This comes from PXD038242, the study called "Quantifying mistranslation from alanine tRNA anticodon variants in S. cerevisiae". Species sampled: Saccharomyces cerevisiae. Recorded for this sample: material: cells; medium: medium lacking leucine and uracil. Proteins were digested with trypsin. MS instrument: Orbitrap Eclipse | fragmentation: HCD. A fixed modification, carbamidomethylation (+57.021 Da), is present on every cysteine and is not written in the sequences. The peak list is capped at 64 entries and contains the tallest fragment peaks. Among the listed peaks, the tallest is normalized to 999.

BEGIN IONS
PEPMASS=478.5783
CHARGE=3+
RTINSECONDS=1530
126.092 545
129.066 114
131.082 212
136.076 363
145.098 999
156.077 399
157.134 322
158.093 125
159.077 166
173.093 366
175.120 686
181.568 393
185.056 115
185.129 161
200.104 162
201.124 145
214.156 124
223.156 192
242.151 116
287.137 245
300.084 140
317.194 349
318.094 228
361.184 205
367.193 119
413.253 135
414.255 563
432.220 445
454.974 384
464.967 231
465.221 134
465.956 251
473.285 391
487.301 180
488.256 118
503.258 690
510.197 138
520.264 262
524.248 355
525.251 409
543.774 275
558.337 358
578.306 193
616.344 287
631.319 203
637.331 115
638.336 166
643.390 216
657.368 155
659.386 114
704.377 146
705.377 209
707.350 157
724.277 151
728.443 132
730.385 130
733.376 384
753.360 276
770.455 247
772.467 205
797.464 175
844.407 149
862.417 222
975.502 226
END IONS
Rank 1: TASAQLEGGVHNLH - very likely
Elemental formula: C60H96N20O21
Intensity explained: 24%
Bond coverage: 6 of 13
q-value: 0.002
Neutral mass: 1432.713 Da
Order not shown by the fragments: T1-A2, S3-Q5, G8-V10, H11-L13
Labelled peaks:
156.077	y1
520.264	y4
733.376	y7
367.193	y7 2+
862.417	y8
975.502	y9
488.256	y9 2+
631.319	y12 2+
173.093	b2
844.407	y8-H2O
543.774	y10-NH3 2+
145.098	a2
287.137	internal SAQ